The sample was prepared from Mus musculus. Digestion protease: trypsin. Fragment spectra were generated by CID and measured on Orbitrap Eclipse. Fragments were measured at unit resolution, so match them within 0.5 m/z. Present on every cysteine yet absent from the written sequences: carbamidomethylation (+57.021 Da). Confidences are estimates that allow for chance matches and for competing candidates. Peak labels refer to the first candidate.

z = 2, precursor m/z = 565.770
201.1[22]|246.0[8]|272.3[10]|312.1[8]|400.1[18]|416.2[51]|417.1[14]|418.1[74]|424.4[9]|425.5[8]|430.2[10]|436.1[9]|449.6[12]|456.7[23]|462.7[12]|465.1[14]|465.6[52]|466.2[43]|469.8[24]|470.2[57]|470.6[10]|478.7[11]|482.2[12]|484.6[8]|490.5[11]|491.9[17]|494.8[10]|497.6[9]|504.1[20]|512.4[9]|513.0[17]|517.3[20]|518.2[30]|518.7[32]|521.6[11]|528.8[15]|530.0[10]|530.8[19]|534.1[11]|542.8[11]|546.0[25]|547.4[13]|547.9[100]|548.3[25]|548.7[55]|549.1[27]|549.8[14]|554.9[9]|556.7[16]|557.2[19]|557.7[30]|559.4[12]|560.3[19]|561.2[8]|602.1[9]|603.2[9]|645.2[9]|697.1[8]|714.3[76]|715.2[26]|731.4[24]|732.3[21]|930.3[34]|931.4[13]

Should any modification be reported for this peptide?
No, there is none to report.

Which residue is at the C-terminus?
It is lysine (K).

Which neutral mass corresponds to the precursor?
Computed: 1129.525 Da. Method: (m/z − 1.00728) × 2.

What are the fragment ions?
416.2 = y4+, 602.1 = y6+ +GE, 731.4 = y7+ +E, 430.2 = y8++ +Q, 930.3 = y9+ +A, 465.6 = y9++, 400.1 = b4+, 697.1 = b7-H2O+, 201.1 = b2+ or y2-NH3+, 556.7 = prec-H2O++, 417.1 = y4+ isotope, 931.4 = y9+ isotope

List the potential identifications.
AEAQEGEPTAK (prob. 99%)